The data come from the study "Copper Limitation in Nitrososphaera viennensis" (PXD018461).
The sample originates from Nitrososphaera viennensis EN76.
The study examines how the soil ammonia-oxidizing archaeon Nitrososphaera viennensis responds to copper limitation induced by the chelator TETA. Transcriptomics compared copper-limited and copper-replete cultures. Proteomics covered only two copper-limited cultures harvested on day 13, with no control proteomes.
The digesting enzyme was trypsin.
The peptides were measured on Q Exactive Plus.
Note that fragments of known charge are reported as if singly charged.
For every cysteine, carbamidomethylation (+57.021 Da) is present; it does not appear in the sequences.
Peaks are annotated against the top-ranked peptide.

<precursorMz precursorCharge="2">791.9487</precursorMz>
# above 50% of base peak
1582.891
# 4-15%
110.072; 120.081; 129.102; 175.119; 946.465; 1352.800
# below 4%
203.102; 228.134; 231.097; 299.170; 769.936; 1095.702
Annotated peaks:
- y1, 175.12
- y9, 1095.70
- y12, 1352.80
- b2, 231.10
- a2, 203.10
- precursor, 1582.89
Best candidate: TEAGENRLLPITIR
Confidence in the match: uncertain, 60%
Measured neutral mass: 1581.883 Da